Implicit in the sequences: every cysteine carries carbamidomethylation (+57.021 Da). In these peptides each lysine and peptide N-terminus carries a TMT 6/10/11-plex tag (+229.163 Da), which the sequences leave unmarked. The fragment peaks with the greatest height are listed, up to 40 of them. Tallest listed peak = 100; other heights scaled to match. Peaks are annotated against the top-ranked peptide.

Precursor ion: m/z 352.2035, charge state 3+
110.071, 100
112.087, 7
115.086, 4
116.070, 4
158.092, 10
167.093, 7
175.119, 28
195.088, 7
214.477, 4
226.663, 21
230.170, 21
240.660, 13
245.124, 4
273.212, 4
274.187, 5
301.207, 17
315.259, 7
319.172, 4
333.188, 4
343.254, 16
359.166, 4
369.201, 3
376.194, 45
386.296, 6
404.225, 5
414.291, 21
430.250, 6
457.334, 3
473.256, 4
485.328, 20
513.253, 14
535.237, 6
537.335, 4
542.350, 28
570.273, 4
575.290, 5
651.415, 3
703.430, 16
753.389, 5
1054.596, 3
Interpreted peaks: 110.071: imm. H | 112.087: imm. R-NH3 | 158.092: y1-NH3 | 167.093: int. GH-CO | 175.119: y1 | 195.088: int. GH | 230.170: intact tag | 245.124: y2-NH3 | 273.212: a1 | 301.207: b1 | 319.172: y3 | 359.166: y4-NH3 | 376.194: y4 | 386.296: a2 | 414.291: b2 | 457.334: a3 | 485.328: b3 | 513.253: y5 | 542.350: b4 | 570.273: y6 | 1054.596: precursor
Proposed peptides:
1. ALAGHGGSR, probability 99%
PTMs: only the fixed ones | Molecular formula: C41[13C]4H76N15[15N]O13 | Mass error: +0.4 ppm | Intensity explained: 73% | Source protein: Neurofibromin (NF1, P21359)

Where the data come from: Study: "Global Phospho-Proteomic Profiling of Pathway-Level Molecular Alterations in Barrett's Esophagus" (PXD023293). Organism(s): Homo sapiens. Recorded for this sample: material: esophageal biopsy; multiplexed: Barrett's esophagus, paired adjacent normal and non-Barrett's control biopsies. Proteolytic enzyme: trypsin. The mass spectrometer used for acquisition was Q Exactive HF-X. The peak lists were processed by MaxQuant, which moves fragments of known charge to their 1+ m/z.